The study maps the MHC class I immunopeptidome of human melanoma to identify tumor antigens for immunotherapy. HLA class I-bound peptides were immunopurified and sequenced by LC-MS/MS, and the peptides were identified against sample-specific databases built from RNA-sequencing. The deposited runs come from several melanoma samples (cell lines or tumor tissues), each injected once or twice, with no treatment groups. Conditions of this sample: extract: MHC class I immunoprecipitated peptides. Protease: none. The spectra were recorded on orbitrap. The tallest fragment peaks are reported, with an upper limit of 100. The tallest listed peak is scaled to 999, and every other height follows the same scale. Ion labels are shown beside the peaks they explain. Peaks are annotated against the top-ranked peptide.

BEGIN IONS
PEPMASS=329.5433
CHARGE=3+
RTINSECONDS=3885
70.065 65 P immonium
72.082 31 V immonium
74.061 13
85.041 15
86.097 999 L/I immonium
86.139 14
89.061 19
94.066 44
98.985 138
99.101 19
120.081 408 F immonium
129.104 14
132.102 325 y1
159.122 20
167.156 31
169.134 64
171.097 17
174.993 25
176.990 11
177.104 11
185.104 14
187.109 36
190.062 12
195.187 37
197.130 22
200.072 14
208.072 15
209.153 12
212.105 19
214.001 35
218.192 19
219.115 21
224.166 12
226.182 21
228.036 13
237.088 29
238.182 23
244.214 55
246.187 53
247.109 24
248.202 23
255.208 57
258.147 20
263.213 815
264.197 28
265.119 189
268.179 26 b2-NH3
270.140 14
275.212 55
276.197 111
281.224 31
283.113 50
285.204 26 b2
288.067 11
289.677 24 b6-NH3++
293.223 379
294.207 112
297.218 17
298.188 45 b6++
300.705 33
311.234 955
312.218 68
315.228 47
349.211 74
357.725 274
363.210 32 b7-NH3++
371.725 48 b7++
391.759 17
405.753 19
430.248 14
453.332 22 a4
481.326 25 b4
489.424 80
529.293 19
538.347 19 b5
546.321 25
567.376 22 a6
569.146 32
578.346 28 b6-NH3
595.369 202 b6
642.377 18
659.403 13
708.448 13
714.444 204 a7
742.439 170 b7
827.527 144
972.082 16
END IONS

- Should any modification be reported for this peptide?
  No modifications to list.

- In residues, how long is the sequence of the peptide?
  A total of 9 residues.

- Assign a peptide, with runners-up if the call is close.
  KRPVGGFLL
Match confidence: 99%